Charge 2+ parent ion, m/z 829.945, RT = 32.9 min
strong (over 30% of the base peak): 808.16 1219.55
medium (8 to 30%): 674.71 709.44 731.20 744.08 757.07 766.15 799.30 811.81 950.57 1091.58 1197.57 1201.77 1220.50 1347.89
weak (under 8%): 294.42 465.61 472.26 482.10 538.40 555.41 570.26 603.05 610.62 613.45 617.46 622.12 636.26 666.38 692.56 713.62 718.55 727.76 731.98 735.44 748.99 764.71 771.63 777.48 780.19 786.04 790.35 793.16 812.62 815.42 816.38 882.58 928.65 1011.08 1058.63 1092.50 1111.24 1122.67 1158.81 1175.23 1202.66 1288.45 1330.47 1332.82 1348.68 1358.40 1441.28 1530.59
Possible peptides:
* TPLKPLYDFTVAGSK with a sodium ion in place of a proton (+21.982 Da) (unlocalised) (high, 90%)
Peak annotations:
294.42: b3-H2O
674.71: y12++
692.56: y7-NH3
709.44: y7
731.20: y13++
757.07: b14++
950.57: b8
1122.67: y10
1201.77: y11-H2O
1219.55: y11
1220.50: y11 13C
1347.89: y12

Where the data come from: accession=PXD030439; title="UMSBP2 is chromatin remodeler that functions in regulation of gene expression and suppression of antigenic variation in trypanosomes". Organism of origin: Trypanosoma brucei. Cell lysate passed over TbUMSBP2 affinity column; high-salt eluates separated by SDS-PAGE, bands excised and trypsin-digested; peptides analysed by LC-MS/MS on LTQ Orbitrap. The sample: material: cell lysate; treatment: affinity pull-down with TbUMSBP2 bait; extract: high-salt eluate, SDS-PAGE gel band, tryptic digest. Protein digestion was performed with trypsin. Instrument and fragmentation method: LTQ Orbitrap, CID. MS2 resolution: low (0.5 m/z tolerance).